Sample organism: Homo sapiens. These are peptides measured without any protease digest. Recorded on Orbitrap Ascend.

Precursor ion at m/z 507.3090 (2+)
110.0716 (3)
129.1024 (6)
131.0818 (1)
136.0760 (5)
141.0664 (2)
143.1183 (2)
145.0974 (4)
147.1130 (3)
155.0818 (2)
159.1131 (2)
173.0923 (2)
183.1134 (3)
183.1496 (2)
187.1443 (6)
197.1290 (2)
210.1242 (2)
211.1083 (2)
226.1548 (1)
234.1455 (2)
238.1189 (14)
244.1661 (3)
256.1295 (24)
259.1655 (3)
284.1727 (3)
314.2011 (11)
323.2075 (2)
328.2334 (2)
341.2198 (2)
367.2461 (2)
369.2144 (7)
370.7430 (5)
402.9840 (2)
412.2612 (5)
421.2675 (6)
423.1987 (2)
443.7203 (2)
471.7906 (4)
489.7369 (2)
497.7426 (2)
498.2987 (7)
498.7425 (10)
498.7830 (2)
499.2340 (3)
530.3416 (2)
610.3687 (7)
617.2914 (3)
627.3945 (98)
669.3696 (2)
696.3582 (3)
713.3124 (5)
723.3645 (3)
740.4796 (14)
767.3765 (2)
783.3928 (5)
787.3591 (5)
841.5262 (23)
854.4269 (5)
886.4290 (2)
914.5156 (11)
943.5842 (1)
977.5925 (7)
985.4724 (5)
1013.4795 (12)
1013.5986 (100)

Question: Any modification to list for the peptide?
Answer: Nope.

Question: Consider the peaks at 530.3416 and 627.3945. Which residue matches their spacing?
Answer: The difference is 97.0529, which corresponds to proline (P), residue mass 97.0528.

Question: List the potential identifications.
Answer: ATTLPIRNK
Conf.: confident

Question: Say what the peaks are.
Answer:
129.1024	y1-H2O+
145.0974	a2+
147.1130	y1+
155.0818	b2-H2O+
173.0923	b2+
256.1295	b3-H2O+
314.2011	y5++
367.2461	int PIR
369.2144	b4-H2O+
370.7430	y6++
412.2612	y7-H2O++
421.2675	y7++
471.7906	y8++
530.3416	y4+
610.3687	y5-NH3+
627.3945	y5+
740.4796	y6+
841.5262	y7+

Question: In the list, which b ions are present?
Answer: b2.

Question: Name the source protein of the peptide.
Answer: Ankyrin repeat domain-containing protein 17 (ANKRD17, O75179), residues 769 to 777.

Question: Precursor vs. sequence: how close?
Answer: Calc. m/z 507.3087, error +0.5 ppm.